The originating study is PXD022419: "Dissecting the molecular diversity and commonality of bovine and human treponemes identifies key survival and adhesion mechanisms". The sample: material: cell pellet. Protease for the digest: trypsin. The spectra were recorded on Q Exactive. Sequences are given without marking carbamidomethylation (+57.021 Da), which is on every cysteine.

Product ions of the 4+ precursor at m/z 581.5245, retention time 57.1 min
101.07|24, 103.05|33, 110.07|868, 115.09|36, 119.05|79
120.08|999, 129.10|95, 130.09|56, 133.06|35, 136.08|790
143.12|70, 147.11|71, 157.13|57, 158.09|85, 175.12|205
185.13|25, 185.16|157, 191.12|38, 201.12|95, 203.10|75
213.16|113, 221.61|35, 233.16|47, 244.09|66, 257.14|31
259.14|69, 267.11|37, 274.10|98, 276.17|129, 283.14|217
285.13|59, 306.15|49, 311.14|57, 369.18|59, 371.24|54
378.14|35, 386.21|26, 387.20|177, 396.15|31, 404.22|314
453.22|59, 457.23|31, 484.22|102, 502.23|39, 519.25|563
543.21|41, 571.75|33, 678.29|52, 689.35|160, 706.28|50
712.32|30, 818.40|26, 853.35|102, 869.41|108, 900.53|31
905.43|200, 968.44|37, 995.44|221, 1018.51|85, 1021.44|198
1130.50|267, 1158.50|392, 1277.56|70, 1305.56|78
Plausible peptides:
  YFEEHFPAHFISEGLDQTR - confident, 99%
Modifications: none | Chemical formula: C107H147N27O32 | Error: -0.7 ppm | Share of listed intensity explained: 80% | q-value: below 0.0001 | Observed mass: 2322.069 Da
Peak annotations: 120.08 is immonium F | 110.07 is immonium H | 136.08 is immonium Y | 519.25 is y4 | 1158.50 is b9 | 404.22 is y3 | 1130.50 is a9 | 283.14 is a2 | 175.12 is y1 | 905.43 is y8 | 1021.44 is b8 | 387.20 is y3-NH3 | 689.35 is y6 | 276.17 is y2 | 853.35 is b6 | 274.10 is internal SEG | 201.12 is internal IS | 158.09 is y1-NH3 | 1018.51 is y9 | 1305.56 is b10 | 1277.56 is a10 | 259.14 is y2-NH3 | 244.09 is internal DQ | 453.22 is y8++ | 285.13 is internal HF | 311.14 is b2 | 678.29 is a5 | 706.28 is b5 | 306.15 is internal PAH | 543.21 is internal FEEH | 502.23 is y4-NH3 | 267.11 is internal EH | 378.14 is internal EEH-H2O | 396.15 is internal EEH | 257.14 is internal HF-CO | 818.40 is y7 | 386.21 is y3-H2O | 101.07 is immonium Q